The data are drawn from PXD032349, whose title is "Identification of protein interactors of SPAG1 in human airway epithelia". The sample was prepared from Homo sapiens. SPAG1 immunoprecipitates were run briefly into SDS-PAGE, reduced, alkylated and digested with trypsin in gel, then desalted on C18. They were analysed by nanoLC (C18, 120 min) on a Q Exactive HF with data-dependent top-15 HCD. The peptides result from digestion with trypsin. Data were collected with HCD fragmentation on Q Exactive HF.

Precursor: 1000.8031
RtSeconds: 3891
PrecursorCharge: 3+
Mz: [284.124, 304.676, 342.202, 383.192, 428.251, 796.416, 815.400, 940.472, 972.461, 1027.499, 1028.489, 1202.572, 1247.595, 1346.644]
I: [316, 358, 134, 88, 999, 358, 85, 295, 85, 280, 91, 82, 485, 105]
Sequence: LIDLEDSADVGDQPGEVGYSGSPAEAPPSK
How sure: 90%
Modified residues: none; Formula: C128H198N32O51; Monoisotopic mass: 2999.3884 Da; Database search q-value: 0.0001; Protein: RalBP1-associated Eps domain-containing protein 1 (REPS1, Q96D71); Position in protein: 371-400; Species: Homo sapiens; Neutral mass: 2999.387 Da; Order not shown by the fragments: L1-D3, L4-D9, V10-Q13, P14-E16, G18-Y19, G21-S22, P23-A26, P27-K30
Matched peaks:
428.251 → y4
1247.595 → y13
796.416 → y8
284.124 → int. PGE
940.472 → y10
1027.499 → y11
342.202 → b3
1346.644 → y14
383.192 → int. PGEV
972.461 → b9
815.400 → y17 2+